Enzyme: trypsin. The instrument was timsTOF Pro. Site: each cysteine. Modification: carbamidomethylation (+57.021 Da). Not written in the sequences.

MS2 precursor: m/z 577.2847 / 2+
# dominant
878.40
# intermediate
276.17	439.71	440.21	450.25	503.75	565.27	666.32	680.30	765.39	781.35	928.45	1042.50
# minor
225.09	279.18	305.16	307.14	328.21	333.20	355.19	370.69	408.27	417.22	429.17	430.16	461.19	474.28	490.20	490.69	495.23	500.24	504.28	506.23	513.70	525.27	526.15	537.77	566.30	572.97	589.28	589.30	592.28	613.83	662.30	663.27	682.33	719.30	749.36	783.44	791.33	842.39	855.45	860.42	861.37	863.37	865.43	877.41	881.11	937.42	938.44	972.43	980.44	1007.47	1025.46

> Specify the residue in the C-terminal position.
Arginine, written R.

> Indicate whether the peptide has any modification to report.
Yep: deamidation on N5.

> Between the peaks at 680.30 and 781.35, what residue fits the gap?
The match is threonine (T): gap 101.05, residue mass 101.05.

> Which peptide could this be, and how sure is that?
FKPTN[+0.9840]DAGFR
Match probability: 99%

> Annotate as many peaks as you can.
b2 276.17
y2-NH3 305.16
PTN[+0.9840]D internal 429.17
y8++ 439.71
y4 450.25
b4 474.28
y9-NH3++ 495.23
y9++ 503.75
y5 565.27
b5 589.30
y6-H2O 662.30
y6-NH3 663.27
y6 680.30
y7 781.35
y8-NH3 861.37
y8 878.40

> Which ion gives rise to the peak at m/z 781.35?
What appears at m/z 781.35 is y7, namely the last 7 residues (TNDAGFR), charge 1+.

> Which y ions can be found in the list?
y4, y5, y6, y7, y8 and y9.

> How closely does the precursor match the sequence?
Theoretical m/z 577.2855; mass error -1.3 ppm.